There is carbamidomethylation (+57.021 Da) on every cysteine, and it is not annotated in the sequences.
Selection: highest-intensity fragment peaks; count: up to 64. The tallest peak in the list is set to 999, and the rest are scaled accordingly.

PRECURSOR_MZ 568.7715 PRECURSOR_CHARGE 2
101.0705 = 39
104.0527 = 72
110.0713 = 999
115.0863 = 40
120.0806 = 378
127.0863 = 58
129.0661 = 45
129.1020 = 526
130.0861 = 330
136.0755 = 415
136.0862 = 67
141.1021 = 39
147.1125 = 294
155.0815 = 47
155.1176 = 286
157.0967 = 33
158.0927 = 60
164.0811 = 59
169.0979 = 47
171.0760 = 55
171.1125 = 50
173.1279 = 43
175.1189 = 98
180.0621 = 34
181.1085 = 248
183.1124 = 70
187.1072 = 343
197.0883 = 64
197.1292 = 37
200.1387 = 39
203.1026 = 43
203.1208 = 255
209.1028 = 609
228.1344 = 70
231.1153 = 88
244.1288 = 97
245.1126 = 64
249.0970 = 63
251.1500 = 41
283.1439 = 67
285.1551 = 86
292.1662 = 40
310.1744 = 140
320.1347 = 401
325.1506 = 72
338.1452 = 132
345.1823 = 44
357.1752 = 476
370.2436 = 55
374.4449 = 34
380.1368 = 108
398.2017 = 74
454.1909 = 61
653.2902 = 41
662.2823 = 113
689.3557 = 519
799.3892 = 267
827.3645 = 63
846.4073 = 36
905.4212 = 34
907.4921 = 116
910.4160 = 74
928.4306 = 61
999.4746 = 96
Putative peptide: HAEPSGTFYK
Posterior probability: 99%
Chemical formula: C52H73N13O16 | Matched intensity: 55% | Backbone bonds with an ion: 5 of 9 | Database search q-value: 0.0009 | Measured neutral mass: 1135.528 Da | Peptide ends: one end was not made by the enzyme | Order taken from the database: P4-F8
Identified fragments:
immonium H: 110.0713
immonium F: 120.0806
y1-H2O+: 129.1020
y1-NH3+: 130.0861
immonium Y: 136.0755
y1+: 147.1125
a2+: 181.1085
b2+: 209.1028
y2-H2O+: 292.1662
y2+: 310.1744
b3-H2O+: 320.1347
b3+: 338.1452
int. PSGTFY: 653.2902
b7-H2O+: 662.2823
y7+: 799.3892
b8+: 827.3645
y8-H2O+: 910.4160
y8+: 928.4306
y9+: 999.4746

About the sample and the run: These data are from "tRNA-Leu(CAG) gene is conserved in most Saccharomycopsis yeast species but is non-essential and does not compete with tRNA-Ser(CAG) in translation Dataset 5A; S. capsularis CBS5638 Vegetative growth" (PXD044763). Sample: Saccharomycopsis capsularis. Sample conditions: strain: CBS5638; material: cells; time: 3 days (vegetative growth); medium: YPD agar. Protease used: trypsin. Spectra were acquired on Q Exactive. Processing: isotope clusters collapsed and converted to charge 1; other peaks left as measured.